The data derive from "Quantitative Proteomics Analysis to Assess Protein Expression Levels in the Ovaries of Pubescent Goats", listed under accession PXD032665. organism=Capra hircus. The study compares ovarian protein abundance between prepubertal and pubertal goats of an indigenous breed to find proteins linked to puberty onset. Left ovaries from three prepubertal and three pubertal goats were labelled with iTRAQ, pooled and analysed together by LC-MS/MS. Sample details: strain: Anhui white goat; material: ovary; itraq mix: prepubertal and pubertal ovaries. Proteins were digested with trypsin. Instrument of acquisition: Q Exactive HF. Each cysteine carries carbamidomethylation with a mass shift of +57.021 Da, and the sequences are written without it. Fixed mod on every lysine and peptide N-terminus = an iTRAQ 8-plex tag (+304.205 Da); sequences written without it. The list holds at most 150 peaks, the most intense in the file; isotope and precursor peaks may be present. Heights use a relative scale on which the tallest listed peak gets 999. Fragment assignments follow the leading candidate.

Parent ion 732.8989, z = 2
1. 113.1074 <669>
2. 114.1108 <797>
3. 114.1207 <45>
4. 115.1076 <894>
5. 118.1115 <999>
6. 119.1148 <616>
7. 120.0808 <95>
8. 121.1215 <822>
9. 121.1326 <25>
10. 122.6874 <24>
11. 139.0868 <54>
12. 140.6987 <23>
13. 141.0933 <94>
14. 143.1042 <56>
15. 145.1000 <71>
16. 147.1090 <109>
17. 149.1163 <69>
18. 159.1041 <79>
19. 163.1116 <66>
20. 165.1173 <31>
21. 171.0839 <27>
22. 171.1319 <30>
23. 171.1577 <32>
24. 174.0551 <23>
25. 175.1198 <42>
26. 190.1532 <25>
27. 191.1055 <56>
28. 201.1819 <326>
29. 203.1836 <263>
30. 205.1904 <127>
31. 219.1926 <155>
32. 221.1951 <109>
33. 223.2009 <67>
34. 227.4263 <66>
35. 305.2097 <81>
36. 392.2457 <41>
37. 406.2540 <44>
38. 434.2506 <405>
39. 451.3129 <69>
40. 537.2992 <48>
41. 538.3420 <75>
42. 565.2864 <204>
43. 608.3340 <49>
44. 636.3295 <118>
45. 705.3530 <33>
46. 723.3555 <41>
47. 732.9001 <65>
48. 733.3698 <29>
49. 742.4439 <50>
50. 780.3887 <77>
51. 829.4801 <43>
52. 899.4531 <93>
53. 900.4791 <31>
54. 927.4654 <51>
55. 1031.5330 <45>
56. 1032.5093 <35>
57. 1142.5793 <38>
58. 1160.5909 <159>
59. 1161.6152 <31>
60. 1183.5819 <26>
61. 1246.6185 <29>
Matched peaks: y1 +K 451.3129 | y2 +S 538.3420 | y4 +GF 742.4439 | y5 +S 829.4801 | y7 +MA 1031.5330 | b1 +E 434.2506 | b2 +M 565.2864 | b3 +A 636.3295 | b4 +S 723.3555 | b5 +G 780.3887 | b6 +F 927.4654 | b4-H2O 705.3530 | a1 406.2540 | a2 537.2992 | a3 608.3340 | a6 899.4531 | whole tag 305.2097 | reporter ion 113.1074 | reporter ion 114.1108 | reporter ion 114.1207 | reporter ion 115.1076 | reporter ion 118.1115 | reporter ion 119.1148 | reporter ion 121.1215
Shortlist:
1. EMASGFSK 99%
Modifications: only the fixed ones | Elemental formula: C50[13C]14H105N15[15N]2O19S | Calculated monoisotopic mass: 1463.7904 Da | Mass error: -4.9 ppm | Share of listed intensity explained: 71% | Bond coverage: 7 of 7 | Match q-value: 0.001 | Neutral mass: 1463.783 Da | Residues the ladder does not order: none